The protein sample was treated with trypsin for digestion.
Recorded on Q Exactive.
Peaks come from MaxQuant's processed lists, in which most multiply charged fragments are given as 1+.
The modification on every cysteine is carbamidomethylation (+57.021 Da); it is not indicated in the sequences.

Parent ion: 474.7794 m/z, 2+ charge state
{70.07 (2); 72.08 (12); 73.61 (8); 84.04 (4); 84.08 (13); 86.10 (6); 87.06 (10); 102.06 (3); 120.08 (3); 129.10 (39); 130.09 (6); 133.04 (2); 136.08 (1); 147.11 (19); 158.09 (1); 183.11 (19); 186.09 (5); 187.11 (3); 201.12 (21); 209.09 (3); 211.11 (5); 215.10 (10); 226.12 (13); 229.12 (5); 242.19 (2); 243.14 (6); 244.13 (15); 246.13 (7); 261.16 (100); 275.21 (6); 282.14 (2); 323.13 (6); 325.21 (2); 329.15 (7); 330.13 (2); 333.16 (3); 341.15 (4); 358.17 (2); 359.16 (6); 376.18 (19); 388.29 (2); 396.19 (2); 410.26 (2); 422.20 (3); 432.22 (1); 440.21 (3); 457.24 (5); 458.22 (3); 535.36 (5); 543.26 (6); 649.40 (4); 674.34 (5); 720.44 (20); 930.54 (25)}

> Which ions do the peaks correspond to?
y1 (147.11); y2 (275.21); y3 (388.29); y4 (535.36); y5 (649.40); y5++ (325.21); y6 (720.44); y7++ (410.26); b2 (229.12); y1-H2O (129.10); y1-NH3 (130.09); b2-H2O (211.11); b3-H2O (282.14); b4-H2O (396.19); b5-H2O (543.26); a1 (102.06); a2 (201.12); internal-ANF (333.16); internal-VANF (432.22); Imm-V (72.08); Imm-E-H2O (84.04); Imm-K-NH3 (84.08); Imm-L/I (86.10); Imm-N (87.06); Imm-F (120.08)

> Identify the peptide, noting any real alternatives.
EVANFLKK [near certain, 99%]